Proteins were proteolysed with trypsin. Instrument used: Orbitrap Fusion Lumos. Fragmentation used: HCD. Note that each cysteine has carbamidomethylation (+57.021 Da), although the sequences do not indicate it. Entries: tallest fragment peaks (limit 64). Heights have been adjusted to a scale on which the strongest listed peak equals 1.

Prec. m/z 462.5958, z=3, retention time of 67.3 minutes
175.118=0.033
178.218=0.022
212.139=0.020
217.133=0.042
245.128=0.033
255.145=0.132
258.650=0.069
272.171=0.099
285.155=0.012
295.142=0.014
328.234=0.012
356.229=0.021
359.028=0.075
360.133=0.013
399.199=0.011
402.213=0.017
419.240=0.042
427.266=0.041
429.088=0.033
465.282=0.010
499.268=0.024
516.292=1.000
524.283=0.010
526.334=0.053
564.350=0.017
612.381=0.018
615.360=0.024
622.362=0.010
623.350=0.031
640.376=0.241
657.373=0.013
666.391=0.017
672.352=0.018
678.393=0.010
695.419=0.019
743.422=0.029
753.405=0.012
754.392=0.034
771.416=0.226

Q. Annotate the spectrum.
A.
175.118: y1
272.171: y2
419.240: y3
516.292: y4
258.650: y4(2+)
615.360: y5
356.229: b2
427.266: b3
526.334: b4
640.376: b5
771.416: b6
255.145: y2-NH3
402.213: y3-NH3
499.268: y4-NH3
622.362: b5-H2O
623.350: b5-NH3
753.405: b6-H2O
754.392: b6-NH3
328.234: a2
612.381: a5
743.422: a6
217.133: int(PF-CO)
245.128: int(PF)
285.155: int(AVN)

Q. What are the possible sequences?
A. K[+114.0429]LAVNMVPFPR
P(correct): 99%
Other possibilities: none found

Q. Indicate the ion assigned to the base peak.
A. The ion observed at m/z 516.292 is y4. It represents the last 4 residues (PFPR), charge 1+.